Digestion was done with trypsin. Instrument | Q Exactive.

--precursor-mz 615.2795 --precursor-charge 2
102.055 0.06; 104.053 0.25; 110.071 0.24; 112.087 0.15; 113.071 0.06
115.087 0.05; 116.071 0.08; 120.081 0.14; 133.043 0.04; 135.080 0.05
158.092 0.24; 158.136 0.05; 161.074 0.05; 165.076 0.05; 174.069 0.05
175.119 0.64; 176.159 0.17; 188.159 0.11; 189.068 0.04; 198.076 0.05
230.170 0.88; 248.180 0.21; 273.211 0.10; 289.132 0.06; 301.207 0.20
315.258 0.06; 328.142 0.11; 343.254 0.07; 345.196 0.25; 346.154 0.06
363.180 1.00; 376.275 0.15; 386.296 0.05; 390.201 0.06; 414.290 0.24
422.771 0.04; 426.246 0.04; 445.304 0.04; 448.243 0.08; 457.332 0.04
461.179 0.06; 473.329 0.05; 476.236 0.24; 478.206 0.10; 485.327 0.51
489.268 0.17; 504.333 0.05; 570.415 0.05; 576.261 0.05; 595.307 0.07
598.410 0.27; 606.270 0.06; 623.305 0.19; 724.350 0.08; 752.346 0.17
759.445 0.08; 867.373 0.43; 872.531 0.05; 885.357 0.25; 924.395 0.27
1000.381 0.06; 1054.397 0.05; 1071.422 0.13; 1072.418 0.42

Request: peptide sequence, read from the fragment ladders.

Precursor m/z 615.2795, charge 2+, neutral mass 1228.544 Da.

y series, C-terminal end first, starting from the mass of water plus a proton (19.018):
y1 175.119: +156.101 = R
y3 363.180: +188.061 = possibly G + M, or S + T
y4 478.206: +115.026 = D
y? 885.357: +407.151 = a gap, left open
Gap between the last y ion and the whole peptide (MH+): 344.19 = D with the terminal +229.16

b ions in order from the N-terminus, measured from a proton (1.007):
b1 345.196: +344.189 = D with the terminal +229.16
b2 476.236: +131.040 = M
b3 623.305: +147.069 = F
b4 752.346: +129.041 = E
b5 867.373: +115.027 = D
b6 924.395: +57.022 = G
Subtract the last b ion from the whole peptide (MH+, less water): 287.15 = possibly M + R, or T + W

Given the precursor mass, the b ion at 924.395 and the y ion at 175.119 break bonds that are 131.04 apart: M

We match the spectrum to [+229.1629]-DMFEDGMR, calculated mass 1228.542 Da.

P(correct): 99%
Fragment matches:
102.055	immonium E
104.053	immonium M
112.087	immonium R-NH3
120.081	immonium F
158.092	y1-NH3
161.074	int GM-CO
175.119	y1
189.068	int GM
230.170	whole tag
289.132	y2-NH3
345.196	b1
346.154	y3-NH3
363.180	y3
448.243	a2
461.179	y4-NH3
476.236	b2
478.206	y4
595.307	a3
606.270	precursor-H2O²⁺
623.305	b3
724.350	a4
752.346	b4
867.373	b5
885.357	y7
924.395	b6